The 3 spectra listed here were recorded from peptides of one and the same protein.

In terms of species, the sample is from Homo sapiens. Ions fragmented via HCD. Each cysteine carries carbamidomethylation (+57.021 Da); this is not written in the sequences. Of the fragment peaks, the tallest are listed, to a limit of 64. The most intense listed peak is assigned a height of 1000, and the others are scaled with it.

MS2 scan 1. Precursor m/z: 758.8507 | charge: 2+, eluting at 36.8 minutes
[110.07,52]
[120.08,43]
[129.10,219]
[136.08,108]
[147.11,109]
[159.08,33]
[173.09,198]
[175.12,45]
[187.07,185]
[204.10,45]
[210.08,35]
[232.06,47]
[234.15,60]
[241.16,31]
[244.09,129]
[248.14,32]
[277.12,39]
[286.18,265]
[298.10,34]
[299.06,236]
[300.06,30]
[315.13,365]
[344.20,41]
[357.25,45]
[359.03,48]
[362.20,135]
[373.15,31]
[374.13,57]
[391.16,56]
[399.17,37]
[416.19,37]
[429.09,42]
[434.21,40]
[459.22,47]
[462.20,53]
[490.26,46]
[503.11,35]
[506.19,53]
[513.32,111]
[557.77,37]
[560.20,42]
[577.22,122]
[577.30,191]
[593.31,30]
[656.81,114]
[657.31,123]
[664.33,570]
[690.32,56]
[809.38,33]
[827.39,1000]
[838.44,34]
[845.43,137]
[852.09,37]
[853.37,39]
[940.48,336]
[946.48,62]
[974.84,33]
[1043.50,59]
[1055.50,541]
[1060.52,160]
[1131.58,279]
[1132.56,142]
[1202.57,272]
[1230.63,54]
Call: ADQFDIYSSQQSK
Confidence: 99%
Peaks accounted for: 120.08 = Imm-F, 129.10 = y1-H2O, 136.08 = Imm-Y, 147.11 = y1, 159.08 = a2, 187.07 = b2, 234.15 = y2, 244.09 = int. DQ, 298.10 = b3-NH3, 315.13 = b3, 344.20 = y3-H2O, 362.20 = y3, 391.16 = int. DQF, 434.21 = a4, 462.20 = b4, 490.26 = y4, 506.19 = int. DQFD, 560.20 = b5-NH3, 577.22 = b5, 577.30 = y5, 656.81 = y11-H2O 2+, 657.31 = y11-NH3 2+, 664.33 = y6, 690.32 = b6, 809.38 = y7-H2O, 827.39 = y7, 853.37 = b7, 940.48 = y8, 1055.50 = y9, 1202.57 = y10

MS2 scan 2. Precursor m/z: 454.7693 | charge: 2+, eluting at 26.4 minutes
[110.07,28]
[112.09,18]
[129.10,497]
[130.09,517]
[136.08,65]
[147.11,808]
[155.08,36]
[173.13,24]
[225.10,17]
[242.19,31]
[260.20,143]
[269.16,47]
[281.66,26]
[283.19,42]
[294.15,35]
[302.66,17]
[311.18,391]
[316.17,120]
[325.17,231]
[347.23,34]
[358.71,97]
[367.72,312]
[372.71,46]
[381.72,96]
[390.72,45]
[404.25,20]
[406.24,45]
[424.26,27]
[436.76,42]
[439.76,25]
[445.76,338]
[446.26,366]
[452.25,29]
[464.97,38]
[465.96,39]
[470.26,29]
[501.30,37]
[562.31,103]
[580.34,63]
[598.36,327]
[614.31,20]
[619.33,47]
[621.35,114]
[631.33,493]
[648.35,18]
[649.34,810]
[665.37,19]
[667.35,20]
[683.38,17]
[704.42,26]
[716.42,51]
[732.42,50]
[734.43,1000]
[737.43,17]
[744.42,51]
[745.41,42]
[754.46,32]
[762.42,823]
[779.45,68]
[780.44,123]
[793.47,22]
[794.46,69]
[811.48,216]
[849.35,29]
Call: PGRPPGSIK
Confidence: 99%
Peaks accounted for: 112.09 = Imm-R-NH3, 129.10 = y1-H2O, 130.09 = y1-NH3, 147.11 = y1, 155.08 = b2, 242.19 = y2-H2O, 260.20 = y2, 281.66 = b6 2+, 283.19 = a3, 294.15 = b3-NH3, 311.18 = b3, 316.17 = b7-H2O 2+, 325.17 = b7 2+, 347.23 = y3, 372.71 = b8-H2O 2+, 381.72 = b8 2+, 404.25 = y4, 406.24 = y8 2+, 445.76 = prec-H2O 2+, 446.26 = prec-NH3 2+, 452.25 = int. PPGSI, 501.30 = y5, 562.31 = b6, 598.36 = y6, 621.35 = a7, 631.33 = b7-H2O, 649.34 = b7, 734.43 = a8, 737.43 = y7-NH3, 744.42 = b8-H2O, 754.46 = y7, 762.42 = b8, 793.47 = y8-H2O, 794.46 = y8-NH3, 811.48 = y8

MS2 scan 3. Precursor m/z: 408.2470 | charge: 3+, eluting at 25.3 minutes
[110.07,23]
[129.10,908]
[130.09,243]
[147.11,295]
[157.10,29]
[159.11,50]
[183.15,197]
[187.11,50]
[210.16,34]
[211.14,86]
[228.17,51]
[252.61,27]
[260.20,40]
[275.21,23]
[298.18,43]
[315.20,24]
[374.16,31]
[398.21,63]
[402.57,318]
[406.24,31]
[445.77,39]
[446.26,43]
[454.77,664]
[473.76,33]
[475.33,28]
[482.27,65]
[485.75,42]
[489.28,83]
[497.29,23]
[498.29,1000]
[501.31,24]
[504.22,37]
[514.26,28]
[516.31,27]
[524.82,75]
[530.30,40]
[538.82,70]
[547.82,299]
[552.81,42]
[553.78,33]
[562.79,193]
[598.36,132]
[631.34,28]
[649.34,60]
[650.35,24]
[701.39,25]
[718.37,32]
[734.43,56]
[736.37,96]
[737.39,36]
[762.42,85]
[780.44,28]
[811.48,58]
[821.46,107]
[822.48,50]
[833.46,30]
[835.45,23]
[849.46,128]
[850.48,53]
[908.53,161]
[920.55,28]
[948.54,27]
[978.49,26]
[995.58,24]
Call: KVSPGRPPGSIK
Confidence: 99%
Peaks accounted for: 129.10 = y1-H2O, 130.09 = y1-NH3, 147.11 = y1, 159.11 = int. VS-CO, 187.11 = int. VS, 210.16 = b2-H2O, 211.14 = b2-NH3, 228.17 = b2, 260.20 = y2, 298.18 = b3-NH3, 315.20 = b3, 398.21 = int. SPGR, 402.57 = prec-NH3 3+, 406.24 = y8 2+, 445.77 = y9-H2O 2+, 446.26 = y9-NH3 2+, 454.77 = y9 2+, 473.76 = b10-NH3 2+, 482.27 = b10 2+, 489.28 = y10-H2O 2+, 498.29 = y10 2+, 501.31 = y5, 530.30 = b11-NH3 2+, 538.82 = b11 2+, 547.82 = y11 2+, 598.36 = y6, 811.48 = y8, 908.53 = y9, 995.58 = y10

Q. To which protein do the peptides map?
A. UPF0461 protein C5orf24 (C5orf24, Q7Z6I8).

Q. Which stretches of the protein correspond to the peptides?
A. ADQFDIYSSQQSK (29-41), KVSPGRPPGSIK (135-146), PGRPPGSIK (138-146).

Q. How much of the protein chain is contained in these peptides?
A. The peptides include 25 of the 188 residues of the protein (13%).